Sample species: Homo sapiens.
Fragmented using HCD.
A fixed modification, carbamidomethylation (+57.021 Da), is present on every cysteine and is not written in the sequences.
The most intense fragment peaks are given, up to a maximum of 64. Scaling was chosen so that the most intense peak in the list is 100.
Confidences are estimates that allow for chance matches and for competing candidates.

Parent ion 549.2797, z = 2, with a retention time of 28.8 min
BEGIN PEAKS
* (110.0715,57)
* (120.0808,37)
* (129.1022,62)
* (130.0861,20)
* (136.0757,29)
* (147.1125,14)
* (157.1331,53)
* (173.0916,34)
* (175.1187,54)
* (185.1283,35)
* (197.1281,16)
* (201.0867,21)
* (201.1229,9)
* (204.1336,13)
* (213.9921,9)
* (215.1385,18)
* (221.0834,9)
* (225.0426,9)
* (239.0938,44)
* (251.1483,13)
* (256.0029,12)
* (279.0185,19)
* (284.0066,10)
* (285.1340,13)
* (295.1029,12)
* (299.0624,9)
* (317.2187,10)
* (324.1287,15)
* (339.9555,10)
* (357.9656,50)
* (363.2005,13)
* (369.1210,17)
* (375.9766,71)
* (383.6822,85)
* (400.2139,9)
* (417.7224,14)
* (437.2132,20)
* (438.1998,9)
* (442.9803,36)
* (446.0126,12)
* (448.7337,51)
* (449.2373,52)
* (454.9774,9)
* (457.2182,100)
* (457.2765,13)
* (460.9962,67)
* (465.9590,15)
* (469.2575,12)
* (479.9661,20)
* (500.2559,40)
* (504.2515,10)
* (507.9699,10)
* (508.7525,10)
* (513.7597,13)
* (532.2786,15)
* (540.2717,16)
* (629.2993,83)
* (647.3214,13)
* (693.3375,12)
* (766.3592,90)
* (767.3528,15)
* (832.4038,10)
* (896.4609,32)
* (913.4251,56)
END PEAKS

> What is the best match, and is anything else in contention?
AIFHEHTSR
Assignment confidence: 0.99

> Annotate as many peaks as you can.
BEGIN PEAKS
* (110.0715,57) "immonium H"
* (120.0808,37) "immonium F"
* (129.1022,62) "?"
* (130.0861,20) "?"
* (136.0757,29) "?"
* (147.1125,14) "?"
* (157.1331,53) "a2"
* (173.0916,34) "?"
* (175.1187,54) "y1"
* (185.1283,35) "b2"
* (197.1281,16) "?"
* (201.0867,21) "?"
* (201.1229,9) "?"
* (204.1336,13) "?"
* (213.9921,9) "?"
* (215.1385,18) "?"
* (221.0834,9) "?"
* (225.0426,9) "?"
* (239.0938,44) "?"
* (251.1483,13) "?"
* (256.0029,12) "?"
* (279.0185,19) "?"
* (284.0066,10) "?"
* (285.1340,13) "internal FH"
* (295.1029,12) "?"
* (299.0624,9) "?"
* (317.2187,10) "?"
* (324.1287,15) "?"
* (339.9555,10) "?"
* (357.9656,50) "?"
* (363.2005,13) "y3"
* (369.1210,17) "?"
* (375.9766,71) "?"
* (383.6822,85) "y6++"
* (400.2139,9) "?"
* (417.7224,14) "?"
* (437.2132,20) "?"
* (438.1998,9) "?"
* (442.9803,36) "?"
* (446.0126,12) "?"
* (448.7337,51) "?"
* (449.2373,52) "?"
* (454.9774,9) "?"
* (457.2182,100) "y7++"
* (457.2765,13) "?"
* (460.9962,67) "?"
* (465.9590,15) "?"
* (469.2575,12) "b4"
* (479.9661,20) "?"
* (500.2559,40) "y4"
* (504.2515,10) "?"
* (507.9699,10) "?"
* (508.7525,10) "?"
* (513.7597,13) "y8++"
* (532.2786,15) "?"
* (540.2717,16) "prec-H2O++"
* (629.2993,83) "y5"
* (647.3214,13) "?"
* (693.3375,12) "?"
* (766.3592,90) "y6"
* (767.3528,15) "?"
* (832.4038,10) "?"
* (896.4609,32) "?"
* (913.4251,56) "y7"
END PEAKS

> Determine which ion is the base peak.
m/z: 457.2182 | Ion: y7++ | Description: the last 7 residues (FHEHTSR), charge 2+